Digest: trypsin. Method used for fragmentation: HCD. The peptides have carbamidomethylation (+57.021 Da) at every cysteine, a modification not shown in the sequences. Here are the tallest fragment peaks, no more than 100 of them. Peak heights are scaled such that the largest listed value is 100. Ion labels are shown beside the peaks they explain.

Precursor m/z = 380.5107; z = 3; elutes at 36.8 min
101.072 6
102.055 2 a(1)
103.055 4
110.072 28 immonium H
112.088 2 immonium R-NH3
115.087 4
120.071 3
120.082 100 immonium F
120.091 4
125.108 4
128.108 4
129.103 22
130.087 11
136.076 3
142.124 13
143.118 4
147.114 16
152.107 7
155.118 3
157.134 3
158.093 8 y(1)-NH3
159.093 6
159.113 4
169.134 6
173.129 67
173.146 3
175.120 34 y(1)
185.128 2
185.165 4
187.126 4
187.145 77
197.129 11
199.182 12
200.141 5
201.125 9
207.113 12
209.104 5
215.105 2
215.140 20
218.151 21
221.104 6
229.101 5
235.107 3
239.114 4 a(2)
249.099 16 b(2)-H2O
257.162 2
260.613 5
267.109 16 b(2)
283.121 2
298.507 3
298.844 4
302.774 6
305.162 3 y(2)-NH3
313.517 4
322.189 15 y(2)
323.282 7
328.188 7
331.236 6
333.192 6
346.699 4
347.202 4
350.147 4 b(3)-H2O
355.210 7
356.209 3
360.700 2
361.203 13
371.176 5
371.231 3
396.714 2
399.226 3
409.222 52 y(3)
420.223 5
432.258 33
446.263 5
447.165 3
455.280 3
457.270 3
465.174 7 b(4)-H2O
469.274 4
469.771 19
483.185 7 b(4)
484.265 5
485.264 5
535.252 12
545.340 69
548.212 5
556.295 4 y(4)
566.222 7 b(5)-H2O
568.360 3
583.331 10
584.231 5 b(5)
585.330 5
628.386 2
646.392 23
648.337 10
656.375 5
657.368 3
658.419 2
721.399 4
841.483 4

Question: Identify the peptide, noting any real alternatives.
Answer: EHTDTFSFR - 99%

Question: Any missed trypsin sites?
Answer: Count: 0.

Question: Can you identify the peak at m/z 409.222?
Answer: It is y(3) at m/z 409.222: the last 3 residues (SFR), charge 1+.

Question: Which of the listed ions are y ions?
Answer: y1, y2, y3 and y4.